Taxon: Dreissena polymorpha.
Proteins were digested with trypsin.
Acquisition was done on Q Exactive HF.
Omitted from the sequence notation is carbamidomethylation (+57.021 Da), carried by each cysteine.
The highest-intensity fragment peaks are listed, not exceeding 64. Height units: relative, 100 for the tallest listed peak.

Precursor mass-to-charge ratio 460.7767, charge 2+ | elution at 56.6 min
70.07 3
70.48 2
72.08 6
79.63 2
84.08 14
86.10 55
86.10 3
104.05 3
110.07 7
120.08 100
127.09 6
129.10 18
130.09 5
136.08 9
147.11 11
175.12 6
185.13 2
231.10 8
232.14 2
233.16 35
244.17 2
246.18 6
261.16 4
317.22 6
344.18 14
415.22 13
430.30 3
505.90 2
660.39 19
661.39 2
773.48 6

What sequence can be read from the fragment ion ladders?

The precursor ion at m/z 460.7767 carries charge 2+, so its neutral mass is 919.539 Da.

Reading from the C-terminal end, the y series starts at water plus a proton (19.018):
y1 147.11: +128.09 = K
y2 246.18: +99.07 = V
y3 317.22: +71.04 = A
y4 430.30: +113.08 = L/I
y6 660.39: +230.09 = possibly E + T, or M + V
y7 773.48: +113.09 = L/I
The whole peptide (MH+) lies 147.07 above the last y ion, matching F

Reading, N- to C-terminus: FL{230.09}LAVK (unresolved stretches are given as masses). L is written for L/I.

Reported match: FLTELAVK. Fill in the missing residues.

- TE: calculated 230.090, observed 230.09
Whole peptide: calculated 919.538 Da, measured 919.539.

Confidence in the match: 99%
Explained peaks: 72.08: immonium V, 84.08: immonium K-NH3, 86.10: immonium L/I, 120.08: immonium F, 129.10: y1-H2O+, 130.09: y1-NH3+, 147.11: y1+, 185.13: internal LA, 231.10: internal TE, 233.16: a2+, 246.18: y2+, 261.16: b2+, 317.22: y3+, 344.18: internal LTE, 415.22: internal TELA, 430.30: y4+, 660.39: y6+, 773.48: y7+